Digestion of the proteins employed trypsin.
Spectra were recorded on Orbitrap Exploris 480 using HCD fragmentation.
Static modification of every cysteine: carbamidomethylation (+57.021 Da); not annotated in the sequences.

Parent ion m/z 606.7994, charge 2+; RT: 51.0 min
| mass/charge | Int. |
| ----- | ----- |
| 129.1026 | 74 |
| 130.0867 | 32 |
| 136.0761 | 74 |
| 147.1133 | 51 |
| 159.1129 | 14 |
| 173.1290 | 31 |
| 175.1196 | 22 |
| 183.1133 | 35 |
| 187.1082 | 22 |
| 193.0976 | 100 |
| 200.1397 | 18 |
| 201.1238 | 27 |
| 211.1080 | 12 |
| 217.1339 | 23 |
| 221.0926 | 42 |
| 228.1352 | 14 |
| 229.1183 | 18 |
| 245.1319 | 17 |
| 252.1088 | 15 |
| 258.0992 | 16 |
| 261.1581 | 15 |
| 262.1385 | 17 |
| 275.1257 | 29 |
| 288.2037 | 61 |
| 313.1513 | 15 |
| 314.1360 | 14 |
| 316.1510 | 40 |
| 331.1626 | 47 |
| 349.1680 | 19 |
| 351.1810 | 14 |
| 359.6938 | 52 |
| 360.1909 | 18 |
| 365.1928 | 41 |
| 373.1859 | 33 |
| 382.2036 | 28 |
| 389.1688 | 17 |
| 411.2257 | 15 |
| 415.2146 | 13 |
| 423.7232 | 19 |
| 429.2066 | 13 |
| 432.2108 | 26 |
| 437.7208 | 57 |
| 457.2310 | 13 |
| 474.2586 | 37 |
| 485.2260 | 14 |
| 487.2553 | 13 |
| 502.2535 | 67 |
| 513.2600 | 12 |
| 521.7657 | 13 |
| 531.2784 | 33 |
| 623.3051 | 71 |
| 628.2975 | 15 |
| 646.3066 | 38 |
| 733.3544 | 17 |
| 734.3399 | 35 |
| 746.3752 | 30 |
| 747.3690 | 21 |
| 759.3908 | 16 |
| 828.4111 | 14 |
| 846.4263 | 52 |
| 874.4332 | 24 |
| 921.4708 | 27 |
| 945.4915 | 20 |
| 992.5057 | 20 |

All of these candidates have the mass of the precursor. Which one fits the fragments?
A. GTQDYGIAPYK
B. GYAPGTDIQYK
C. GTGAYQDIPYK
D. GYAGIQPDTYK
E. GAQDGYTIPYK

D

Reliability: very high, 99%
Peaks accounted for:
y(1)-H2O	129.1026
y(1)-NH3	130.0867
immonium Y	136.0761
y(1)	147.1133
a(2)	193.0976
b(2)	221.0926
int PDT	314.1360
y(3)	411.2257
y(7)-H2O^2	423.7232
y(5)	623.3051
y(6)-H2O	733.3544
y(6)-NH3	734.3399
y(8)	921.4708
y(9)	992.5057